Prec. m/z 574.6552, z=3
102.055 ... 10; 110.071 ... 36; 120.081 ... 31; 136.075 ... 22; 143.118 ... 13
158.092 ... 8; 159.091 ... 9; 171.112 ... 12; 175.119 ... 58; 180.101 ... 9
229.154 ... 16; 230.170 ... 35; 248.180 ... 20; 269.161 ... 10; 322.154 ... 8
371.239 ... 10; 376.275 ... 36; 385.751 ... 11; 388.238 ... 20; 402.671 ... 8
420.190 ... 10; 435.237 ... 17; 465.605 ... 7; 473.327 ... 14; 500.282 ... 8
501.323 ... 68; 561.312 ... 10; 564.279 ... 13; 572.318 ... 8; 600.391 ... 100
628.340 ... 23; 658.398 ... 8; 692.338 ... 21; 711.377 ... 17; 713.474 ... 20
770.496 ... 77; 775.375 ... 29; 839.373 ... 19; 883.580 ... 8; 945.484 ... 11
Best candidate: [TMT6plex]-SAIVLGIM[Oxidation]QEIM[Oxidation]R, confident, 99%
Modified residues: a TMT 6/10/11-plex tag on the N-terminus, oxidation on M8 and oxidation on M12
Formula: C71[13C]4H133N18[15N]O22S2
Explained intensity: 70%
Measured neutral mass: 1720.944 Da
Order taken from the database: S1-A2
Identified fragments:
102.055 ... 10 <imm(E)>; 110.071 ... 36 <?>; 120.081 ... 31 <?>; 136.075 ... 22 <?>; 143.118 ... 13 <LG-CO internal>
158.092 ... 8 <y1-NH3>; 159.091 ... 9 <?>; 171.112 ... 12 <LG internal>; 175.119 ... 58 <y1>; 180.101 ... 9 <?>
229.154 ... 16 <?>; 230.170 ... 35 <whole tag>; 248.180 ... 20 <?>; 269.161 ... 10 <?>; 322.154 ... 8 <y2>
371.239 ... 10 <y3-CH4SO>; 376.275 ... 36 <?>; 385.751 ... 11 <?>; 388.238 ... 20 <b2>; 402.671 ... 8 <?>
420.190 ... 10 <y6 2+>; 435.237 ... 17 <y3>; 465.605 ... 7 <?>; 473.327 ... 14 <a3>; 500.282 ... 8 <y4-CH4SO>
501.323 ... 68 <b3>; 561.312 ... 10 <?>; 564.279 ... 13 <y4>; 572.318 ... 8 <?>; 600.391 ... 100 <b4>
628.340 ... 23 <y5-CH4SO>; 658.398 ... 8 <?>; 692.338 ... 21 <y5>; 711.377 ... 17 <?>; 713.474 ... 20 <b5>
770.496 ... 77 <b6>; 775.375 ... 29 <y6-CH4SO>; 839.373 ... 19 <y6>; 883.580 ... 8 <b7>; 945.484 ... 11 <y8-CH4SO>

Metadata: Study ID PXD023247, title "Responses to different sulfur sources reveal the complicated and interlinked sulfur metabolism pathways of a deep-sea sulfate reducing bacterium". Biological source: Oceanidesulfovibrio marinus. Experimental condition: run type: fraction series; strain: CS1; material: cells. The digesting enzyme was trypsin. Acquisition: HCD on Q Exactive Plus.